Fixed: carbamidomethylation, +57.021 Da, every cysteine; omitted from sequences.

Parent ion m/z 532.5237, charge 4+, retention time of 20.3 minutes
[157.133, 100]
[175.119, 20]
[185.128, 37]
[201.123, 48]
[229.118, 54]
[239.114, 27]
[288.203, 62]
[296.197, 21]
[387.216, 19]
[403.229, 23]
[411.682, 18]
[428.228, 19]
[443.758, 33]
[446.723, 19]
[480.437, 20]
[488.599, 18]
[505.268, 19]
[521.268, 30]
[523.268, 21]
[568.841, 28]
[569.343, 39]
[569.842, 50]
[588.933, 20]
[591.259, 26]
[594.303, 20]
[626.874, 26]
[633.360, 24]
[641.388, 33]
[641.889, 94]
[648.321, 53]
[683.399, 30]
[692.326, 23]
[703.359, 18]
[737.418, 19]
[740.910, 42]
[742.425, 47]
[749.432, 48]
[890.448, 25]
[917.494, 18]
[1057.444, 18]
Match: AIYSSFKDDVDLK[+114.0429]QDLR - 90%
PTMs: a diglycine remnant of ubiquitin on K13 | Chemical formula: C93H147N25O32 | Calculated monoisotopic mass: 2126.0644 Da | Bond coverage: 7 of 16 | Species: Homo sapiens
Marked peaks: a2 (157.133); y1 (175.119); b2 (185.128); y2 (288.203); y5++ (387.216); y3 (403.229); y6++ (443.758); y15+++ (648.321); y14++ (890.448)

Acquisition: Species: Homo sapiens. Sample conditions: treatment: vehicle (DMSO). The digesting enzyme was trypsin. The fragmentation method was HCD, and the measurements were made on Orbitrap Fusion Lumos.